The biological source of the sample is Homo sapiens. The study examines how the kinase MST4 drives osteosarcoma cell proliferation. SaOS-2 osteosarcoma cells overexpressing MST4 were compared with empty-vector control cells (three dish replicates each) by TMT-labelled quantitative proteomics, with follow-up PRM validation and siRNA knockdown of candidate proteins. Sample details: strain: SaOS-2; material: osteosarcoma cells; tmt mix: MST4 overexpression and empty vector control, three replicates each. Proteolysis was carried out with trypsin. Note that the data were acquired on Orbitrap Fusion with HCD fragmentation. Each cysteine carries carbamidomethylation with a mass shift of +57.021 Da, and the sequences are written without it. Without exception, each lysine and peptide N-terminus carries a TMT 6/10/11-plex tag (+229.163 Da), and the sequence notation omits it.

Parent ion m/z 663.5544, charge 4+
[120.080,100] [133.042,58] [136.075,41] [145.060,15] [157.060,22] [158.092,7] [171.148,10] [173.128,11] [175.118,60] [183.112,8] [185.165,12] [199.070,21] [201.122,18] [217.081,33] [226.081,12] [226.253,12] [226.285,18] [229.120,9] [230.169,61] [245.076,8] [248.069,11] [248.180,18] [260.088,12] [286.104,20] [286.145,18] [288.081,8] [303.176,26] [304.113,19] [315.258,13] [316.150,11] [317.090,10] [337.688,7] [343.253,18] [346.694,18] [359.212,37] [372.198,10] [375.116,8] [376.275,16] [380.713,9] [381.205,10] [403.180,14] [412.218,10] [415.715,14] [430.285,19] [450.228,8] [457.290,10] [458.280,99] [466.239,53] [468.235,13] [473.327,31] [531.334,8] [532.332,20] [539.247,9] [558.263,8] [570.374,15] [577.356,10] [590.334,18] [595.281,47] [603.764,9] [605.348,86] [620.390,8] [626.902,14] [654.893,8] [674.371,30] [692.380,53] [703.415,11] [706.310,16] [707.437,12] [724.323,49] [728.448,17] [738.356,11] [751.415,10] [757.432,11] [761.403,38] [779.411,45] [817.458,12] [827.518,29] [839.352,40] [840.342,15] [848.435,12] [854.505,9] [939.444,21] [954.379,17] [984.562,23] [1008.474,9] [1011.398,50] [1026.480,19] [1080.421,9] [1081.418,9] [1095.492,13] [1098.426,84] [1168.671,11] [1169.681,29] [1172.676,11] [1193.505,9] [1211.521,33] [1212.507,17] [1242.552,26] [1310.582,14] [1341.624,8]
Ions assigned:
m/z 175.12: y1
m/z 303.18: y2
m/z 466.24: y3
m/z 595.28: y4
m/z 724.32: y5
m/z 839.35: y6
m/z 954.38: y7
m/z 1011.40: y8
m/z 1098.43: y9
m/z 1211.52: y10
m/z 1310.58: y11
m/z 359.21: b1
m/z 458.28: b2
m/z 605.35: b3
m/z 692.38: b4
m/z 779.41: b5
m/z 939.44: b6
m/z 1026.48: b7
m/z 1242.55: b9
m/z 1341.62: b10
m/z 158.09: y1-NH3
m/z 706.31: y5-H2O
m/z 1080.42: y9-H2O
m/z 1193.51: y10-H2O
m/z 674.37: b4-H2O
m/z 761.40: b5-H2O
m/z 1095.49: b8-H2O
m/z 430.29: a2
m/z 577.36: a3
m/z 751.42: a5
m/z 145.06: SG internal
m/z 173.13: LS-CO internal
m/z 183.11: LS-H2O internal
m/z 199.07: SE-H2O internal
m/z 201.12: LS internal
m/z 217.08: SE internal
m/z 245.08: DE internal
m/z 248.07: SC internal
m/z 260.09: SGD internal
m/z 286.10: SSE-H2O internal
m/z 288.08: GDD internal
m/z 304.11: SSE internal
m/z 316.15: SEV internal
m/z 375.12: SGDD internal
m/z 403.18: SSEV internal
m/z 120.08: imm F
m/z 133.04: imm C(cam)
m/z 136.08: imm Y
m/z 230.17: tag ion
m/z 1081.42: y9-H2O+i
Match: EVFSSCSSEVVLSGDDEEYQR - almost certain
PTMs: only the fixed ones; Formula: C108[13C]4H172N27[15N]O44S; Theoretical neutral mass: 2650.1907 Da; Mass error: -0.8 ppm; Matched intensity: 69%; Order not fixed by the main ion series: S8-E9